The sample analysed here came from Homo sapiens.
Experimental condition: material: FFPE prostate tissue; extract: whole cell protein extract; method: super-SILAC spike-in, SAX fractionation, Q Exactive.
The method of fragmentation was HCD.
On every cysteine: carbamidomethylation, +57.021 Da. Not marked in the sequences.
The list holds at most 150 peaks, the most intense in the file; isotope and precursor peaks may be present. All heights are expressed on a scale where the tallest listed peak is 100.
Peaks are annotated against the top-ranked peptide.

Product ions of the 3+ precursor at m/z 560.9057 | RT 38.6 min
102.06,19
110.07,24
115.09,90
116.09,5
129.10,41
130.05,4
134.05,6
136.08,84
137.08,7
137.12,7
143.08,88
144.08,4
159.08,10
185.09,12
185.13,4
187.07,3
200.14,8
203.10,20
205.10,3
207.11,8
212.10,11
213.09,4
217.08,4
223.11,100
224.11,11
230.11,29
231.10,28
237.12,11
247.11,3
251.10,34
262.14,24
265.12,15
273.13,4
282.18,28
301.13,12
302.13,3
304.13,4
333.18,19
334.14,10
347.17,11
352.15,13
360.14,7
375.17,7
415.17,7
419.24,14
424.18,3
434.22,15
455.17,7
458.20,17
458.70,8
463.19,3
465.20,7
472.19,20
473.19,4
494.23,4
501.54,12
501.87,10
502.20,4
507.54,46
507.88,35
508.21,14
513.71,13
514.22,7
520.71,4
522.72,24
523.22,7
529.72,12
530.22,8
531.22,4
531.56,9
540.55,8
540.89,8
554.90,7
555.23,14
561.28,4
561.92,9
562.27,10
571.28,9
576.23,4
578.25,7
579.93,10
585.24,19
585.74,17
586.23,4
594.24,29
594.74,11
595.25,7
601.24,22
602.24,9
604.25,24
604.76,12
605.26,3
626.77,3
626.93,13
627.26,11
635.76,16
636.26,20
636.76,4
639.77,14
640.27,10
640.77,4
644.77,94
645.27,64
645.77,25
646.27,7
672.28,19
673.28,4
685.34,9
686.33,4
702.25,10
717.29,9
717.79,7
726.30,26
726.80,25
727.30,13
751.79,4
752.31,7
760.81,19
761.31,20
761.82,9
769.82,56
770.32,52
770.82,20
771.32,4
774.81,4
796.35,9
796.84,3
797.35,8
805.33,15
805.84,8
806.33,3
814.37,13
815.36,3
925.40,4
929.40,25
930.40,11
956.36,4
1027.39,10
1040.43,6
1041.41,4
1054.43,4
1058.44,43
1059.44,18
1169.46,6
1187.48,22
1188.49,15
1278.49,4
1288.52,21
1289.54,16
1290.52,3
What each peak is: 102.06 [E immonium], 110.07 [H immonium], 115.09 [a2], 116.09 [a2 iso1], 134.05 [y1], 136.08 [Y immonium], 137.08 [Y immonium iso1], 143.08 [b2], 144.08 [b2 iso1], 159.08 [internal AS], 200.14 [internal AK], 203.10 [internal TE-CO], 212.10 [b3-H2O], 213.09 [internal TE-H2O], 223.11 [internal SY-CO], 224.11 [internal SY-CO iso1], 230.11 [b3], 231.10 [internal TE], 237.12 [internal YT-CO], 247.11 [internal YT-H2O], 251.10 [internal SY], 262.14 [y2], 265.12 [internal YT], 333.18 [y3], 334.14 [internal SYT-H2O], 352.15 [internal SYT], 360.14 [internal TEE], 375.17 [b4-H2O], 434.22 [y4], 465.20 [y8++], 520.71 [y9-H2O++], 529.72 [y9++], 530.22 [y9++ iso1], 554.90 [prec-H2O+++], 555.23 [prec-NH3+++], 571.28 [y5], 585.24 [y10-H2O++], 585.74 [y10-H2O++ iso1], 594.24 [y10++], 594.74 [y10++ iso1], 595.25 [y10++ iso2], 635.76 [y11-H2O++], 636.26 [y11-NH3++], 636.76 [y11-NH3++ iso1], 644.77 [y11++], 645.27 [y11++ iso1], 645.77 [y11++ iso2], 646.27 [y11++ iso3], 726.30 [y12++], 726.80 [y12++ iso1], 727.30 [y12++ iso2], 752.31 [b7], 760.81 [y13-H2O++], 761.31 [y13-H2O++ iso1], 761.82 [y13-H2O++ iso2], 769.82 [y13++], 770.32 [y13++ iso1], 770.82 [y13++ iso2], 771.32 [y13++ iso3], 805.33 [y14++], 805.84 [y14++ iso1], 806.33 [y14++ iso2], 814.37 [y7], 929.40 [y8], 930.40 [y8 iso1], 1040.43 [y9-H2O], 1041.41 [y9-NH3], 1058.44 [y9], 1059.44 [y9 iso1], 1169.46 [y10-H2O], 1187.48 [y10], 1188.49 [y10 iso1], 1288.52 [y11]
Candidates, best first:
* AASYTEEDENHTAKD (prob. 0.99)
Formula: C68H101N19O31
Error: +2.5 ppm
Share of listed intensity explained: 67%
Backbone bonds with an ion: 13 of 14
Species: Homo sapiens
Observed mass: 1679.695 Da